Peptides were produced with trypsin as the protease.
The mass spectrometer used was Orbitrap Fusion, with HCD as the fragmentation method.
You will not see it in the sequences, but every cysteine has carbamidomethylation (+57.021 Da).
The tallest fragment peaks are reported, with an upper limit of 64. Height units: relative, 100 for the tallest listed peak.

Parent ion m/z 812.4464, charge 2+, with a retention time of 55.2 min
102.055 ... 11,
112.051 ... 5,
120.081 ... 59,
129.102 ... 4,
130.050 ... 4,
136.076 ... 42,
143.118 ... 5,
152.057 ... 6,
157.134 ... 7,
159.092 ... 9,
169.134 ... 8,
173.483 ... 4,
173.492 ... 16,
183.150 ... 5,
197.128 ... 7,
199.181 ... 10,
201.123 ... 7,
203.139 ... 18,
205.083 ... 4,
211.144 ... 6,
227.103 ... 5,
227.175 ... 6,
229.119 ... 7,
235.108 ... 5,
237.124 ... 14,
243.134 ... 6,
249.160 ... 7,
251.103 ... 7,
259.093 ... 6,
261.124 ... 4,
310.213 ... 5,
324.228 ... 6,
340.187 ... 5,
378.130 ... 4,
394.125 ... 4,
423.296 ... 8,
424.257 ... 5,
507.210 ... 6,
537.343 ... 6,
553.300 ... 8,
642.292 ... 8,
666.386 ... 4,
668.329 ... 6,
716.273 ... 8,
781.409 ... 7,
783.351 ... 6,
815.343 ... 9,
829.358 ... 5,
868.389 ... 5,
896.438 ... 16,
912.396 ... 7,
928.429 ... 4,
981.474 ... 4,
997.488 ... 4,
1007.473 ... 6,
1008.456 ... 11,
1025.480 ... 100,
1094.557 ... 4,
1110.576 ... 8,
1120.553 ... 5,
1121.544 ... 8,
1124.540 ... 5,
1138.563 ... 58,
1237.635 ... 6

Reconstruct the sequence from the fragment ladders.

The 2+ precursor ion, m/z 812.4464, has neutral mass 1622.878 Da.

From the N-terminus, the b series, with one proton (1.007) as its origin:
b2 211.144: +210.137 = a gap that could be L/I + P
b3 324.228: +113.084 = L/I
b4 423.296: +99.068 = V
b5 537.343: +114.047 = N
b6 666.386: +129.043 = E
b7 781.409: +115.023 = D
b8 896.438: +115.029 = D
b9 1025.480: +129.042 = E
b10 1138.563: +113.083 = L/I
b11 1237.635: +99.072 = V
MH+ - H2O - last b ion: 368.24 = unidentified residues

Partial sequence: [gap 210.137]LVNEDDELV[gap 368.24]. I and L are not distinguished.

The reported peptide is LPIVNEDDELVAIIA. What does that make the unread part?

LP weighs 210.137, for the gap of 210.137.
AIIA weighs 368.242, for the gap of 368.24.
Calculated mass 1622.877 Da; observed 1622.878 Da.

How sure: almost certain
Peak assignments: b9 (1025.480), b10 (1138.563), y2 (203.139), b8 (896.438), imm. E (102.055), b9-NH3 (1008.456), int(II-CO) (199.181), a10 (1110.576), b10-NH3 (1121.544), b4 (423.296), int(PIVNE) (553.300), b7 (781.409), b2 (211.144), int(PIVNED) (668.329), int(II) (227.175), b11 (1237.635), b3 (324.228), b5 (537.343), b9-H2O (1007.473), int(EL) (243.134), int(PIVN) (424.257), int(PIV) (310.213), a2 (183.150), b10-H2O (1120.553), b6 (666.386), a9 (997.488)